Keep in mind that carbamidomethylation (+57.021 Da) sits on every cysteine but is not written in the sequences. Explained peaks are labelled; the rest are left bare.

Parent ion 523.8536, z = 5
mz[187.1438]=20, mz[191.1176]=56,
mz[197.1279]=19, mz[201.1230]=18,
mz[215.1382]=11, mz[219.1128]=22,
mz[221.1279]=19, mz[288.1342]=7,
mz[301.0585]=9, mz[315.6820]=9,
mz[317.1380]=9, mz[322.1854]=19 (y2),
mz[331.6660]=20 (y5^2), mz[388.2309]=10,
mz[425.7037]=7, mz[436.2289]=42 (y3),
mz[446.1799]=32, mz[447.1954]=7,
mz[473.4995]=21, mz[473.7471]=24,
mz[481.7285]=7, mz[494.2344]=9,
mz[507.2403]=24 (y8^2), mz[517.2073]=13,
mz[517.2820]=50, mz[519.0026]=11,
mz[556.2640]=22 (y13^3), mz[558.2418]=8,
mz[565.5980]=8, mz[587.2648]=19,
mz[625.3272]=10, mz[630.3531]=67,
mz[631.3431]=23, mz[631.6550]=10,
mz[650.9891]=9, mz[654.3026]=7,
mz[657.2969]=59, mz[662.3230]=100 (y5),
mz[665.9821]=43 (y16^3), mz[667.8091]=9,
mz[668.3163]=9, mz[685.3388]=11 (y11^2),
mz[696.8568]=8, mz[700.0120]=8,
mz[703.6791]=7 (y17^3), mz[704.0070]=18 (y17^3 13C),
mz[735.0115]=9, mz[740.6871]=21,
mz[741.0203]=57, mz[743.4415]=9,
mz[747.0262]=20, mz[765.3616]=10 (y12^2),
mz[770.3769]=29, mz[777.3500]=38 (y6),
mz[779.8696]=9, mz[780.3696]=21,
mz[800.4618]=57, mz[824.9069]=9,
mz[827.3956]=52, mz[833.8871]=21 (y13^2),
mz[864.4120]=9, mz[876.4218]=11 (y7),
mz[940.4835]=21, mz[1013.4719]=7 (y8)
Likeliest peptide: [Carbamyl]-TFSQLSELHCDKLHVDPENFR (0.99)
Formula: C113H171N33O37S; Calculated mass: 2614.2234 Da; Precursor mass error: +3.1 ppm; Cleavages seen: 11 of 20; From protein: Hemoglobin subunit delta (HBD, P02042); Organism: Homo sapiens; Precursor neutral mass: 2614.232 Da

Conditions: The sample was obtained from Homo sapiens. Conditions of this sample: material: colon mucosal biopsy (sigmoid colon); clinical group: healthy; treatment: snap frozen; time: 0 min before stabilization; method: label-free nanoLC-MS/MS, Q Exactive Plus, positive HCD. Precursor fragmentation: HCD.